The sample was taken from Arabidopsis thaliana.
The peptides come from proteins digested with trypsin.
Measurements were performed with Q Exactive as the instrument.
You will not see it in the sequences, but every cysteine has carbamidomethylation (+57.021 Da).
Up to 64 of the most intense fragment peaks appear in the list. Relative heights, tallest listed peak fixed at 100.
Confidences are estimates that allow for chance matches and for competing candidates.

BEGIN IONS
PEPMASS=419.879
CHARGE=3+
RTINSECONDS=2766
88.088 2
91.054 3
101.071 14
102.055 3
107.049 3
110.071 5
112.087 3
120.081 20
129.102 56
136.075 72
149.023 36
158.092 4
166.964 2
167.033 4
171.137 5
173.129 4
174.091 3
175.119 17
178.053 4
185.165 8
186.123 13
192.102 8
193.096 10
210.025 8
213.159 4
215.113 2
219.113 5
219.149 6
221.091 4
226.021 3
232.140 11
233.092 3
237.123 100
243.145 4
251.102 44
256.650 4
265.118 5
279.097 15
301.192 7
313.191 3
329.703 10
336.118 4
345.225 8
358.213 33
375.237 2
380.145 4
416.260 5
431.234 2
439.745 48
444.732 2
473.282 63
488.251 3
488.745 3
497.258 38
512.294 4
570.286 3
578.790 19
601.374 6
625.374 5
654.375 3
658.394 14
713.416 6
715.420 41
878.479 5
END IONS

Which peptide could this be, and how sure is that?
TYDYGGKGAIGR
Confidence in the match: 0.99
Close rivals: n/a

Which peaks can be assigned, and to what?
immonium R-NH3 = 112.087 | immonium Y = 136.075 | y1-NH3+ = 158.092 | y1+ = 175.119 | GK internal = 186.123 | YG-CO internal = 193.096 | y2-NH3+ = 215.113 | YG internal = 221.091 | y2+ = 232.140 | a2+ = 237.123 | GGK internal = 243.145 | YD-CO internal = 251.102 | b2+ = 265.118 | YD internal = 279.097 | y6++ = 301.192 | y7++ = 329.703 | DYG internal = 336.118 | y3+ = 345.225 | y8++ = 358.213 | b3+ = 380.145 | y4+ = 416.260 | y9-NH3++ = 431.234 | y9++ = 439.745 | y5+ = 473.282 | y10-H2O++ = 488.251 | y10-NH3++ = 488.745 | y10++ = 497.258 | y11++ = 578.790 | y6+ = 601.374 | y7+ = 658.394 | y8+ = 715.420 | y9+ = 878.479

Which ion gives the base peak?
m/z 237.123 is assigned as a2+, that is, the first 2 residues (TY), charge 1+, minus CO.